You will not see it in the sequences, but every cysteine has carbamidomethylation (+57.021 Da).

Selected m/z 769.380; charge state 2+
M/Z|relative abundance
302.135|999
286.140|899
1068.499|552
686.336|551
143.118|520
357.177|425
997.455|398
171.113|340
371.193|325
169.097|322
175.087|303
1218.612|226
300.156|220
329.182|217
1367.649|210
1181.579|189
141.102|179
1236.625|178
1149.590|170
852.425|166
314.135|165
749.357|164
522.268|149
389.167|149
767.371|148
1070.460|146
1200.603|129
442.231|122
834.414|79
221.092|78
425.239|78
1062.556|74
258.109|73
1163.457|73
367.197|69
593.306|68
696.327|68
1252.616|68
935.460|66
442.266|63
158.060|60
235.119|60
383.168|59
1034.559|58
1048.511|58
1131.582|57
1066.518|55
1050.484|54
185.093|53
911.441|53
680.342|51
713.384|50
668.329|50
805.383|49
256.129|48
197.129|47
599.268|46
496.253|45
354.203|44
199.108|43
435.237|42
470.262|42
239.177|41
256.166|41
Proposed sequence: AVDALASSHPLSSPAD [99%]
Share of listed intensity explained: 77%
Organism: Mus musculus
Precursor neutral mass: 1536.745 Da
Residues the ladder does not order: A1-V2, S7-H9, P10-L11, P14-D16
Ion assignments: 302.135 -> y3+; 389.167 -> y4+; 686.336 -> y7+; 997.455 -> y10+; 1068.499 -> y11+; 1181.579 -> y12+; 1252.616 -> y13+; 1367.649 -> y14+; 171.113 -> b2+; 286.140 -> b3+; 357.177 -> b4+; 470.262 -> b5+; 852.425 -> b9+; 1062.556 -> b11+; 1149.590 -> b12+; 1236.625 -> b13+; 668.329 -> y7-H2O+; 805.383 -> y8-H2O+; 1050.484 -> y11-H2O+; 834.414 -> b9-H2O+; 1131.582 -> b12-H2O+; 1218.612 -> b13-H2O+; 143.118 -> a2+; 329.182 -> a4+; 442.266 -> a5+; 1034.559 -> a11+; 141.102 -> int PA-CO; 169.097 -> int PA; 185.093 -> int SP; 235.119 -> int HP; 256.129 -> int SPA; 256.166 -> int ALA; 300.156 -> int DAL; 371.193 -> int DALA; 383.168 -> int ASSH; 435.237 -> int SHPL

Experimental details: MHC-II (I-Ab) complexes were immunoprecipitated with Y-3P antibody, acid-eluted and cleaned by SCX and C18 solid-phase extraction. Bacterial pellets were lysed in SDC and digested with Lys-C/trypsin. Nano-LC C18 reversed phase with positive-mode HCD DDA on a Q Exactive. The peptides under study were measured in the absence of a protease digestion step. Data acquired on Q Exactive.